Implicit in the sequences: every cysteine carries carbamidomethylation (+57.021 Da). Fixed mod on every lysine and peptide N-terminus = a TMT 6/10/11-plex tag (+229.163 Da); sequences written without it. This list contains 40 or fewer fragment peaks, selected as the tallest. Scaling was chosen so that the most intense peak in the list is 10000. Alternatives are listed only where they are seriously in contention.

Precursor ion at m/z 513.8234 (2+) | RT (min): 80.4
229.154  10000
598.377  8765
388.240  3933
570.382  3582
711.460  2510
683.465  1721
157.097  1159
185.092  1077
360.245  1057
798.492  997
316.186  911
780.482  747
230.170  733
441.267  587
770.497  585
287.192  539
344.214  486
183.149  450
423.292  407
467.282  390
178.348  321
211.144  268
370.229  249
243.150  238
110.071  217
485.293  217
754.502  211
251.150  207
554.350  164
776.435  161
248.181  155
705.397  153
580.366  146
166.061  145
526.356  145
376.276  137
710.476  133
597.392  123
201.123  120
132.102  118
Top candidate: GTPLISPL (99%)
Mods: only the fixed ones
Backbone bonds with an ion: 7 of 7
From protein: Fatty acid synthase (FASN, P49327)
Species: Homo sapiens
Neutral mass: 1025.632 Da
Cleavage: one end was not made by the enzyme
Interpreted peaks: 132.102 [y1], 229.154 [y2], 316.186 [y3], 287.192 [b1], 388.240 [b2], 485.293 [b3], 598.377 [b4], 711.460 [b5], 798.492 [b6], 211.144 [y2-H2O], 370.229 [b2-H2O], 467.282 [b3-H2O], 580.366 [b4-H2O], 780.482 [b6-H2O], 360.245 [a2], 570.382 [a4], 683.465 [a5], 770.497 [a6], 157.097 [internal SP-CO], 185.092 [internal SP], 201.123 [internal IS], 230.170 [whole tag]

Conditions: The study covers Homo sapiens and Mus musculus. Sample details: material: patient-derived xenograft tumor; clinical group: ER-positive breast cancer; fraction: 05. Enzymatic digestion was performed using trypsin. The spectra come from LTQ Orbitrap, and fragmentation was by HCD.